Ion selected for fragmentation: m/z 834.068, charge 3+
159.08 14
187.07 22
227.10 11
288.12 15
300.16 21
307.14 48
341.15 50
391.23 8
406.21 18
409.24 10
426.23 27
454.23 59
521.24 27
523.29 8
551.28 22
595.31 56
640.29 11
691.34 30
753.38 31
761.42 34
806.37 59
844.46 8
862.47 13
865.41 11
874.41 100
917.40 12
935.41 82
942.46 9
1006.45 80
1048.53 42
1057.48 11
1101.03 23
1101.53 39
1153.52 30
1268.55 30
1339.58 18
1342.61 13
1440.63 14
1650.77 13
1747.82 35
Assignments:
307.14 → y2 +C(+57.02)K
406.21 → y3 +V
521.24 → y4 +D
691.34 → y5 +K(+42.01)
806.37 → y6 +D
935.41 → y7 +E
1006.45 → y8 +A
1153.52 → y9 +F
1268.55 → y10 +D
1339.58 → y11 +A
1440.63 → y12 +T
1650.77 → y14 +PL
1747.82 → y15 +P
874.41 → y15^2+
1101.03 → y19^2+
187.07 → b2 +DA
300.16 → b3 +I
640.29 → b6 +PEN
753.38 → b7 +L
917.40 → y7-H2O
865.41 → y15-H2O^2+
159.08 → a2
227.10 → internal PE
288.12 → internal TAD
341.15 → internal PEN
409.24 → internal PPLT
454.23 → internal IPEN
551.28 → internal PENLP
595.31 → internal PPLTAD
1101.53 → y19^2+ isotope
Best match: DAIPENLPPLTADFAEDK(+42.01)DVC(+57.02)K
Confidence in the match: 90%
PTMs: acetylation on K18 and carbamidomethylation on C21; Monoisotopic mass: 2499.1839 Da; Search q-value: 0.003; Source protein: Albumin (ALB, P02769)

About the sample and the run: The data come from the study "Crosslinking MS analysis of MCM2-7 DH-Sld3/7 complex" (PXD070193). The sample derives from Saccharomyces cerevisiae. Sample details: run type: fraction series; material: purified MCM2-7 double hexamer-Sld3/Sld7 protein complex; treatment: BS3 crosslinking; dose: 5 mM BS3; extract: tryptic peptides, size exclusion enriched crosslinked peptides; fraction: SEC fraction 7. Proteins were digested with trypsin. Instrument for these spectra: Orbitrap Fusion Lumos.